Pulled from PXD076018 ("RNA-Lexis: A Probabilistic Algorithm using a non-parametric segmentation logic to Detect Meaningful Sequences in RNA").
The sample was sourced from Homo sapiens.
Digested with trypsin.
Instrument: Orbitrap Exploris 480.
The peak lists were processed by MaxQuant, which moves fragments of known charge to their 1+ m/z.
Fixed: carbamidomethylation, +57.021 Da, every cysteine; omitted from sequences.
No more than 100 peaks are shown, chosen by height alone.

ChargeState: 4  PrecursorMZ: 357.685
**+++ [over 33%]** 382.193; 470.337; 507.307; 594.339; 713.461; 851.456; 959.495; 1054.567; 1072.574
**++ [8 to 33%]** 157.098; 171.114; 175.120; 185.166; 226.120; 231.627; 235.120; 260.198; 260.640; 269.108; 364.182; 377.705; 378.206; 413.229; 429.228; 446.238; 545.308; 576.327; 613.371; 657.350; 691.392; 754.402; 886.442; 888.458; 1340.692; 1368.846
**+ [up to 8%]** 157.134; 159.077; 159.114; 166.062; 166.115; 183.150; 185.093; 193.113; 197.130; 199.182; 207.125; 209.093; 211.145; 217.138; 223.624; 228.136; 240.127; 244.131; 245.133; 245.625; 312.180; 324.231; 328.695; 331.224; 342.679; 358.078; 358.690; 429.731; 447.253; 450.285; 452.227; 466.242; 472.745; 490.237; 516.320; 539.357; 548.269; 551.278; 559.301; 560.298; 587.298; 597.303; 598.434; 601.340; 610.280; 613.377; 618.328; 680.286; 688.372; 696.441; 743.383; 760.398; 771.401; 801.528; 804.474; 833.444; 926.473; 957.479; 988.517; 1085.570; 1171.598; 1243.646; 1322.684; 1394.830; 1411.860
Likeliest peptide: SPASPHPPPFTHR [99%]
Mods: none
Chemical formula: C65H94N20O17
Calculated monoisotopic mass: 1426.7106 Da
Share of listed intensity explained: 23%
Bond coverage: 11 of 12
Species: Homo sapiens
Neutral mass: 1426.711 Da
Order taken from the database: A3-S4
Peak identities: 157.098 a2+, 175.120 y1+, 185.093 b2+, 228.136 a3+, 312.180 y2+, 377.705 y6++, 378.206 y6++ isotope, 413.229 y3+, 429.228 int. PHPP, 560.298 y4+, 587.298 int. PASPHP, 657.350 y5+, 754.402 y6+, 833.444 y7-H2O+, 851.456 y7+, 988.517 y8+, 1085.570 y9+, 1243.646 y11+, 1322.684 y12-H2O+, 1340.692 y12+